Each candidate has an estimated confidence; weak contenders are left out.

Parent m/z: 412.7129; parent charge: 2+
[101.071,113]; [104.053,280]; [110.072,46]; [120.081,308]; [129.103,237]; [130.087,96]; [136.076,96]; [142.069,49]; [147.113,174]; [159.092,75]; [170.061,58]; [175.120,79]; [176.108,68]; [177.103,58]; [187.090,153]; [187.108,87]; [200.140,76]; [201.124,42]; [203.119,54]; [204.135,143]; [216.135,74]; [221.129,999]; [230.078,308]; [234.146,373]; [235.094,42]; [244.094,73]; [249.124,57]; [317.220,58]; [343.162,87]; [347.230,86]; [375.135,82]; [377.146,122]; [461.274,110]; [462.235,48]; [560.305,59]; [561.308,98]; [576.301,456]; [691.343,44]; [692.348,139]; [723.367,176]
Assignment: TFDNISK
Confidence: very high, 99%
Monoisotopic mass: 823.4076 Da
Matched intensity: 64%
Backbone bonds with an ion: 6 of 6
Assigned peaks: a2 221.129 | y5 576.301 | y2 234.146 | F immonium 120.081 | int. DN 230.078 | y1-H2O 129.103 | y6 723.367 | y1 147.113 | int. FDN 377.146 | y4 461.274 | y1-NH3 130.087 | int. DNI 343.162 | y3 347.230 | y2-H2O 216.135 | b2 249.124 | int. IS 201.124

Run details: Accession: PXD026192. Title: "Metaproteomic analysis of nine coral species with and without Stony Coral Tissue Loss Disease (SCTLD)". The digest was prepared with trypsin. The experiment used Orbitrap Fusion Lumos as its mass spectrometer.